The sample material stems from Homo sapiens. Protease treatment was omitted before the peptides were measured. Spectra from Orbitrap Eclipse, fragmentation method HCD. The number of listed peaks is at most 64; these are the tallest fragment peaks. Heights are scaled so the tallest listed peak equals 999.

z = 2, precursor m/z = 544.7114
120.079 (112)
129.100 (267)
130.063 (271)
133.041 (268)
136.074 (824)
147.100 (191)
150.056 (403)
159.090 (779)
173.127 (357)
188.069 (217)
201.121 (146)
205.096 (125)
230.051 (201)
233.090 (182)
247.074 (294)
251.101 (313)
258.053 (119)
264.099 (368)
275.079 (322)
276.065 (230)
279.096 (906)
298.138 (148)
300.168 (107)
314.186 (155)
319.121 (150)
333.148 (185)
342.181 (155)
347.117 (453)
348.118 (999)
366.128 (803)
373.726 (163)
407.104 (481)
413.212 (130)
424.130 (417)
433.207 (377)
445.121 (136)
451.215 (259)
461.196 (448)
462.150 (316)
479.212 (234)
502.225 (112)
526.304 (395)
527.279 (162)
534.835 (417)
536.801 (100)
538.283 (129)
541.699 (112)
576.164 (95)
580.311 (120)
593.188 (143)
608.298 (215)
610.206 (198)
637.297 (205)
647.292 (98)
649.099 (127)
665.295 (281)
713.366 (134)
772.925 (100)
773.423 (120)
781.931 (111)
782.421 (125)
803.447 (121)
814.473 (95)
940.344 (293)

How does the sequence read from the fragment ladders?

From precursor m/z 544.7114 and charge 2+, the neutral mass comes to 1087.408 Da.

Starting from water plus a proton (19.018), the y series reads from the C-terminus:
y1 150.056: +131.038 = M
y2 264.099: +114.043 = N
y3 424.130: +160.031 = C(+57.02)
y4 610.206: +186.076 = W
The gap from the last y ion to the whole peptide (MH+) is 478.21, which corresponds to a gap that this step does not resolve

b ladder from the N-terminus, baseline proton = 1.007:
b2 279.096: +278.089 = a gap (could be D + Y, or M + M(+15.99), in either order)
b3 366.128: +87.032 = S
b4 479.212: +113.084 = L/I
b5 665.295: +186.083 = W
Last b -> MH+ - H2O (whole peptide): 405.11 = a gap that this step does not resolve

From these steps alone: <278.089>SLWC[+57.0215]NM. Leu and Ile weigh the same, so both are written L.

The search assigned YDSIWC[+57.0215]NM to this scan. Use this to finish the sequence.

Gap 278.089 -> YD (278.090)
Peptide mass: 1087.410 Da (calculated).

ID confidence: very high
Matched peaks: C(cam) immonium = 133.041, Y immonium = 136.074, y_1 = 150.056, W immonium = 159.090, SI-CO internal = 173.127, SI internal = 201.121, y_2-NH3 = 247.074, a_2 = 251.101, y_2 = 264.099, C[+57.0215]N internal = 275.079, b_2 = 279.096, IW internal = 300.168, WC[+57.0215]-CO internal = 319.121, WC[+57.0215] internal = 347.117, b_3-H2O = 348.118, b_3 = 366.128, y_3-NH3 = 407.104, y_3 = 424.130, a_4 = 451.215, b_4-H2O = 461.196, b_4 = 479.212, DSIW internal = 502.225, y_4-NH3 = 593.188, y_4 = 610.206, a_5 = 637.297, b_5 = 665.295